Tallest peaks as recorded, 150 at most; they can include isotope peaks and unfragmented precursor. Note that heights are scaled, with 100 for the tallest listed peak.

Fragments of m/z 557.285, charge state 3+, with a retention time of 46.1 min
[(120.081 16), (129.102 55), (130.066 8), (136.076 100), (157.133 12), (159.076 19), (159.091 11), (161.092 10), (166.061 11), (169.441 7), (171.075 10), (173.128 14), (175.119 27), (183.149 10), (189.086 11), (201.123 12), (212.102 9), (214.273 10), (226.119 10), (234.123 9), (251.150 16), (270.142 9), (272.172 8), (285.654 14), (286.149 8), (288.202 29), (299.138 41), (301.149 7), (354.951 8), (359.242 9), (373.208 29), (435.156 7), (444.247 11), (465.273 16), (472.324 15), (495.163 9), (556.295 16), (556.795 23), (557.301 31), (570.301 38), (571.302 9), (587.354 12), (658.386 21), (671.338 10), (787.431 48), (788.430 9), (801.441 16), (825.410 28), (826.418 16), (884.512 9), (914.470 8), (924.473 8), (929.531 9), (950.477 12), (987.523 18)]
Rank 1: ASAAVEVEELTPSNPR
Conf.: 90%
Alternative assignments: n/a
Elemental formula: C70H116N20O27
Matched intensity: 15%
Bonds covered: 6 of 15
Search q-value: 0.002
Order not shown by the fragments: A1-S2, V5-L10, P12-N14
Fragment matches: b2 (159.076), y1 (175.119), b3-H2O (212.102), y2 (272.172), y5^2 (285.654), b4 (301.149), y5 (570.301), y5 M+1 (571.302), y6 (671.338)
Likely co-fragmented peptide: YYEADLALR [z=2] - y2 (288.202), y3 (359.242), y4 (472.324), y5 (587.354), y6 (658.386), y7 (787.431)

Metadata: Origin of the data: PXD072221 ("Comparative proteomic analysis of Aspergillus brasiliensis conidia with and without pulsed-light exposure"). Species of origin: Aspergillus brasiliensis CBS 101740. Recorded for this sample: strain: CBS 101740; material: conidia; treatment: untreated control; dose: 0 J/cm2. Proteolysis: trypsin. Spectra from Q Exactive HF.